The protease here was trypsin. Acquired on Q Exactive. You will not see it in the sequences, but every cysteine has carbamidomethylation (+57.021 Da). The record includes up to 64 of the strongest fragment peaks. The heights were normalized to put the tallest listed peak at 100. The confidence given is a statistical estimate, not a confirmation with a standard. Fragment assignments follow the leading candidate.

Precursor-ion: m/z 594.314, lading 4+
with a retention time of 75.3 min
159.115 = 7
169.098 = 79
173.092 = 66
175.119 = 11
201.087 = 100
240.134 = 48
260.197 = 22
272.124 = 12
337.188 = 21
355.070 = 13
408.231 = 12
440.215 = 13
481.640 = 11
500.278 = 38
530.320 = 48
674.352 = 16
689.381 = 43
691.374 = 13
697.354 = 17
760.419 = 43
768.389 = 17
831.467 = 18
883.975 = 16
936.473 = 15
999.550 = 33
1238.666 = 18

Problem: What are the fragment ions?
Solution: 260.197 [y2] | 689.381 [y6] | 760.419 [y7] | 831.467 [y8] | 999.550 [y10] | 500.278 [y10 2+] | 1238.666 [y13] | 883.975 [y18 2+] | 768.389 [y24 3+] | 201.087 [b2] | 272.124 [b3] | 440.215 [b5] | 936.473 [b21 2+] | 173.092 [a2] | 169.098 [AP internal] | 240.134 [APA internal] | 337.188 [APAP internal]

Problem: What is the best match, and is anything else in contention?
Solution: AEAPAPAPSESKPAAPAAASVQDIK (high, 99%)

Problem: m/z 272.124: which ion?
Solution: That's b3 at m/z 272.124, in other words the first 3 residues (AEA), charge 1+.

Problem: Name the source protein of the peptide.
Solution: Dihydrolipoyllysine-residue acetyltransferase component of pyruvate dehydrogenase complex (aceF, Q59638), residues 99 to 123.

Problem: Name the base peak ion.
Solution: Ion b2 is the peak at m/z 201.087: the first 2 residues (AE), charge 1+.